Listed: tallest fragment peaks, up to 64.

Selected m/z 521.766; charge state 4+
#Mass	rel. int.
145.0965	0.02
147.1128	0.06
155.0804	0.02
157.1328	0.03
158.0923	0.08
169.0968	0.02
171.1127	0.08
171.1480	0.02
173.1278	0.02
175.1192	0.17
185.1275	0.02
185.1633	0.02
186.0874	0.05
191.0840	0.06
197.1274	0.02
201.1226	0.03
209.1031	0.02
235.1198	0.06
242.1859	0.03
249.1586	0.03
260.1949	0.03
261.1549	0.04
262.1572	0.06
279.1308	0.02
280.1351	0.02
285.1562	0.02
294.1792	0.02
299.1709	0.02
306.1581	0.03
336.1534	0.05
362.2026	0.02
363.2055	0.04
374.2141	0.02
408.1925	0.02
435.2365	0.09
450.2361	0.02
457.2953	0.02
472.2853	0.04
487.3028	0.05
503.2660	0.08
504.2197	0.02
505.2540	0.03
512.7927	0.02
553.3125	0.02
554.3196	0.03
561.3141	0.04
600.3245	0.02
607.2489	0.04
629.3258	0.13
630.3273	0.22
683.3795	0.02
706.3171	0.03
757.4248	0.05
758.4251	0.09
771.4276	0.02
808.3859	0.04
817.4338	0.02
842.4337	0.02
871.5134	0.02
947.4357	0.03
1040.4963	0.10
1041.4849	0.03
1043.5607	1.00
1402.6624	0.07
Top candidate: AVNALAAAPHQPQQHDPYR
Certainty: 90%
Molecular formula: C91H138N30O27 | Monoisotopic mass: 2083.0348 Da | Share of listed intensity explained: 19% | Bond coverage: 8 of 18 | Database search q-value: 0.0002 | Source protein: PPM-type phosphatase domain-containing protein (SRIMR7_26725, A0ABY3Z600) | Protein positions: 411-429 | Measured neutral mass: 2083.035 Da | Order taken from the database: A1-V2, A4-L5, P9-Q11, P12-Q13, Q14-D16, P17-Y18
Assigned peaks:
158.09: y1-NH3
171.11: b2
175.12: y1
285.16: b3
408.19: y6(2+)
435.24: y3
450.24: b10-NH3(2+)
808.39: y14(2+)
1040.50: y8
1402.66: y11

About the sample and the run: Biological source: Streptomyces rimosus subsp. rimosus. Experimental condition: material: cells. The peptides come from proteins digested with trypsin. The measurements were made on Q Exactive HF. Where isotope peaks gave a fragment's charge, it was converted to its singly charged m/z.